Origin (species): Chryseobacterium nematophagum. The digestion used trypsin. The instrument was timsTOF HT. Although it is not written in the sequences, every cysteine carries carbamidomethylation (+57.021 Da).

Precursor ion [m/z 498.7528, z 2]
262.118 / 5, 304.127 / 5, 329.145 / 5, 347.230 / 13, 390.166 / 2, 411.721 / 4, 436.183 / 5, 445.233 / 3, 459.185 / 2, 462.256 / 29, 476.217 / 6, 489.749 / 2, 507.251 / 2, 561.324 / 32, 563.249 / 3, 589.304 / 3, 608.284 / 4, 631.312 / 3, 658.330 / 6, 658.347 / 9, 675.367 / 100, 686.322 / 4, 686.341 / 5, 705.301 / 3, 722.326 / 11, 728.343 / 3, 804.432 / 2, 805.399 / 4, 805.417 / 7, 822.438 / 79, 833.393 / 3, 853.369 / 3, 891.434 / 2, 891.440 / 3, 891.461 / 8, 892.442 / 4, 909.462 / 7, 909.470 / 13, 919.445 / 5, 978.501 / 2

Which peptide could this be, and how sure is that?
SSFNVDLSK [99%]

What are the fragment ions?
y3: 347.23
y4: 462.26
y5: 561.32
y6: 675.37
y7: 822.44
y7^2: 411.72
y8: 909.47
b4: 436.18
y4-17: 445.23
y6-17: 658.35
y7-18: 804.43
y7-17: 805.42
y8-18: 891.46
y8-17: 892.44
b3-18: 304.13
prec-18^2: 489.75
int FN: 262.12
int NVD: 329.15
int FNVD: 476.22

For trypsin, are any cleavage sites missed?
No site was missed.

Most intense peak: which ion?
m/z 675.367 = y6; the last 6 residues (NVDLSK), charge 1+.

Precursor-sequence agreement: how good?
The mass error is -1.3 ppm, as the calculated m/z is 498.7535.